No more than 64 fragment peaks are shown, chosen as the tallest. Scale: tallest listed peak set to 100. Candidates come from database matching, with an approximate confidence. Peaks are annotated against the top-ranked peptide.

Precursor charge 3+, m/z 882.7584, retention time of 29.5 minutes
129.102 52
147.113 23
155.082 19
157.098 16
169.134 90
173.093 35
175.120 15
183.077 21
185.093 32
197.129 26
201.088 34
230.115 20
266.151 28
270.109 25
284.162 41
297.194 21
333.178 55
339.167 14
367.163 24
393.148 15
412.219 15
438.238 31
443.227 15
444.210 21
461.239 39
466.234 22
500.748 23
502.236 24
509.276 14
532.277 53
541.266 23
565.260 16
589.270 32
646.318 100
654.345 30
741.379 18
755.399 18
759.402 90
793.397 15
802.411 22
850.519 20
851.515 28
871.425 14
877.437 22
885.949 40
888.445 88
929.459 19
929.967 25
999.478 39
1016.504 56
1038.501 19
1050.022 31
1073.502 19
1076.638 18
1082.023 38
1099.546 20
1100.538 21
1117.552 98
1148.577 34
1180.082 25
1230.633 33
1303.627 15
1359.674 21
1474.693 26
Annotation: 147.11: y1, 333.18: y3, 461.24: y4, 532.28: y5, 646.32: y6, 759.40: y7, 888.45: y8, 1016.50: y9, 1117.55: y10, 1230.63: y11, 1359.67: y12, 885.95: y16(2+), 929.46: y17(2+), 1038.50: y19(2+), 1082.02: y20(2+), 1180.08: y22(2+), 201.09: b2, 129.10: y1-18, 443.23: y4-18, 444.21: y4-17, 871.43: y8-17, 999.48: y9-17, 1099.55: y10-18, 793.40: y14-17(2+), 877.44: y16-17(2+), 1050.02: y20-64(2+), 1073.50: y20-17(2+), 183.08: b2-18, 270.11: b3-18, 367.16: b4-18, 466.23: b5-18, 173.09: a2, 157.10: internal-SP-28, 169.13: internal-PV-28, 185.09: internal-SP, 197.13: internal-PV, 230.12: internal-TQ, 266.15: internal-SPV-18, 284.16: internal-SPV, 297.19: internal-PAK, 393.15: internal-SM(ox)AS, 412.22: internal-PAKD, 502.24: internal-PVSM(ox)A, 541.27: internal-PAKDE, 589.27: internal-PVSM(ox)AS, 654.35: internal-PAKDEL, 929.97: y17(2+) 13C
Top hit: EASPVSM(ox)ASPAKDELTQEINAQGEK (almost certain, 99%)
Calculated monoisotopic mass: 2645.2490 Da | Error: +1.6 ppm | Matched intensity: 82% | Bond coverage: 17 of 24

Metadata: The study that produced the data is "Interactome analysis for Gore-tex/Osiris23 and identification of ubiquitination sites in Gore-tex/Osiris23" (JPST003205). Species sampled: Drosophila melanogaster. Recorded for this sample: strain: Schneider 2 (S2) cells; material: cultured cells; medium: Sf-900II serum-free medium. Peptides were generated by digestion with trypsin.